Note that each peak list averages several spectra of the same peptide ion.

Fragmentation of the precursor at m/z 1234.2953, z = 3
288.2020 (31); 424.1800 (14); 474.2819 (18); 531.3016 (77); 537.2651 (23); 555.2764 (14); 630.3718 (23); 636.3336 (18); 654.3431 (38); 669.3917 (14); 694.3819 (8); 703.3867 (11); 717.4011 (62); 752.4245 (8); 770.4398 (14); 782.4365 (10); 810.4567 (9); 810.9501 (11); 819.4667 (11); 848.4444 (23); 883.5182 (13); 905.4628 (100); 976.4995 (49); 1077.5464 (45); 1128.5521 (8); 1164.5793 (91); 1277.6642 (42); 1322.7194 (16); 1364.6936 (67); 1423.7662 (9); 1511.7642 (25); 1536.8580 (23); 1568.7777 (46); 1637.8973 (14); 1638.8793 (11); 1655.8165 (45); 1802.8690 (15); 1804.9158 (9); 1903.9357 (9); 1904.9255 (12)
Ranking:
1. ESGPALVKPTQTLTLTC[+57.0215]TFSGFSLSTAGMSVGWIR | confident, 99%
Mods: carbamidomethylation on C17; Elemental formula: C164H262N42O51S2; Calculated monoisotopic mass: 3699.8641 Da
Annotated peaks:
mz,ion
288.2020,y2
474.2819,y3
531.3016,y4
630.3718,y5
717.4011,y6
848.4444,y7
905.4628,y8
976.4995,y9
1077.5464,y10
1164.5793,y11
1277.6642,y12
1364.6936,y13
1511.7642,y14
1568.7777,y15
1655.8165,y16
1802.8690,y17
1903.9357,y18
555.2764,b6
654.3431,b7
782.4365,b8
1322.7194,b13
1423.7662,b14
1536.8580,b15
1637.8973,b16
424.1800,b5-H2O
537.2651,b6-H2O
636.3336,b7-H2O
703.3867,b14-H2O²⁺
810.4567,b16-H2O²⁺
810.9501,b16-NH3²⁺
1638.8793,b16 isotope
1904.9255,y18 isotope

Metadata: The fragments were produced by HCD.